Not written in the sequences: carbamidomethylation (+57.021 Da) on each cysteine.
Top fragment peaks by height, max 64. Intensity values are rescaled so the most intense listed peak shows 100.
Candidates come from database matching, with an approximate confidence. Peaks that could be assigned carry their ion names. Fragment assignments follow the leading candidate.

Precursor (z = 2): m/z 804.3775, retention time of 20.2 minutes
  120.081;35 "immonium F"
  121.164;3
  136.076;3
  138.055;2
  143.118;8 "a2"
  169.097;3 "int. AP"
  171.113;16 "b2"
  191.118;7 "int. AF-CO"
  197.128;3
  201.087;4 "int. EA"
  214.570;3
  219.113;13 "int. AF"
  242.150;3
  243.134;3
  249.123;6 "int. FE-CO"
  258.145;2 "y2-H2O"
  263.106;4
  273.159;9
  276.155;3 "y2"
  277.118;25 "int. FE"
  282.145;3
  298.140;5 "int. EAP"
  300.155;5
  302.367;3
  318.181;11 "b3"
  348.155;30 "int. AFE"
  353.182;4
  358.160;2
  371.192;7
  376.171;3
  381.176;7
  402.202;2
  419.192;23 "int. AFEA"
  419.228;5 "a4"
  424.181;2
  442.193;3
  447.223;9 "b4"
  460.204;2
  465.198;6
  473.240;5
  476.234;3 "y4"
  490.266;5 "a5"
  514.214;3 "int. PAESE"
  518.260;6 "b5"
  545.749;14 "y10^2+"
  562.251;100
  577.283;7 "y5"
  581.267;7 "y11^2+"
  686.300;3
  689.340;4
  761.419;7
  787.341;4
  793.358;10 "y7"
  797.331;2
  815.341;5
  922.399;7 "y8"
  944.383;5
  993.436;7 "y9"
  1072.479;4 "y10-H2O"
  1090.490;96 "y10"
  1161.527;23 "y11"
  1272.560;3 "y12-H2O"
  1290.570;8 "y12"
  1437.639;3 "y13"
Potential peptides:
- VAFEAPAESETAEEK (firm)
Formula: C69H106N16O28
Calculated monoisotopic mass: 1606.7362 Da
Intensity explained: 65%
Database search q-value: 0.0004
Observed mass: 1606.740 Da

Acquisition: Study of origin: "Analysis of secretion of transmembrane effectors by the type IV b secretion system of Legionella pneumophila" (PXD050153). The sample originates from Legionella pneumophila. Digestion protease: trypsin. The measurements used Q Exactive as the mass spectrometer and HCD for fragmentation.